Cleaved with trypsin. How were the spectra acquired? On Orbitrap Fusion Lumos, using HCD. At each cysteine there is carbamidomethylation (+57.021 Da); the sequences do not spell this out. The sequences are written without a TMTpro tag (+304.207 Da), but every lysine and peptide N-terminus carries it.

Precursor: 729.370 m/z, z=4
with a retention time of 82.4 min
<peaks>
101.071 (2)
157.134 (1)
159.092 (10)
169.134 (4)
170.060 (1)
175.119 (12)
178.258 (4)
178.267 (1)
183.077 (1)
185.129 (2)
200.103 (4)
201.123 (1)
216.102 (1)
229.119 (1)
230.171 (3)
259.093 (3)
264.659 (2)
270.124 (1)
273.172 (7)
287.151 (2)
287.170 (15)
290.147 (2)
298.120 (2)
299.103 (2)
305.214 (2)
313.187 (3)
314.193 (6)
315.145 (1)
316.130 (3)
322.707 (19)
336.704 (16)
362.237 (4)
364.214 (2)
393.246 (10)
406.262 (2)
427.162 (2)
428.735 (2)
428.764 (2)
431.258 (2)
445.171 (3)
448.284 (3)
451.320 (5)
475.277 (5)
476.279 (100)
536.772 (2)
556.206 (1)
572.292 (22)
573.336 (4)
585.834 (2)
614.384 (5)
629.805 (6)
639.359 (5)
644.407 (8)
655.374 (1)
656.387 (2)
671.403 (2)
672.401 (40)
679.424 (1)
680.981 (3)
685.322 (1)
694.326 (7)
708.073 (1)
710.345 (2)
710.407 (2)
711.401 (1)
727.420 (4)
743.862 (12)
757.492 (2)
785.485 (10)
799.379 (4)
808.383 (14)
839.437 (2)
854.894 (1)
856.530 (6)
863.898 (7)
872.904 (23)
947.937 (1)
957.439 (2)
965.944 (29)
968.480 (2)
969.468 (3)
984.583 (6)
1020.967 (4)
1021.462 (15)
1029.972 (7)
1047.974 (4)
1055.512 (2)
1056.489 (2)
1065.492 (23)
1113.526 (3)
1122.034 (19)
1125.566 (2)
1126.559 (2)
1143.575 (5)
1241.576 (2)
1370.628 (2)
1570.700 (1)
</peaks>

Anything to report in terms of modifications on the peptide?
No.

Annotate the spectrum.
  101.07 immonium Q
  157.13 int. IA-CO
  159.09 immonium W
  175.12 y1
  185.13 int. IA
  200.10 int. AQ
  201.12 int. EV-CO
  229.12 int. EV
  259.09 int. EE
  287.15 int. QW-CO
  290.15 y2
  298.12 int. WE-H2O
  305.21 intact tag
  313.19 int. IAQ
  315.15 int. QW
  316.13 int. WE
  362.24 b1
  364.21 y6^2
  427.16 int. WEE-H2O
  428.74 y7^2
  445.17 int. WEE
  448.28 a2
  476.28 b2
  536.77 y9^2
  572.29 y10^2
  573.34 b3
  629.81 y11^2
  639.36 y5-NH3
  644.41 a4
  655.37 b4-NH3
  656.39 y5
  672.40 b4
  685.32 y12-H2O^2
  694.33 y12^2
  727.42 y6
  743.86 y13^2
  757.49 a5
  785.49 b5
  799.38 y14-H2O^2
  808.38 y14^2
  839.44 y7-NH3
  856.53 b6
  863.90 y15-H2O^2
  872.90 y15^2
  957.44 y16-NH3^2
  965.94 y16^2
  968.48 y8-NH3
  984.58 b7
  1020.97 y17-H2O^2
  1021.46 y17-NH3^2
  1029.97 y17^2
  1055.51 y9-NH3
  1056.49 y18-H2O^2
  1065.49 y18^2
  1113.53 y19-NH3^2
  1122.03 y19^2
  1125.57 y10-H2O
  1126.56 y10-NH3
  1143.58 y10
  1241.58 y11-NH3
  1370.63 y12-NH3

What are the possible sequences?
* GNPVIAQWEEVEDASEEAPLRDR	0.99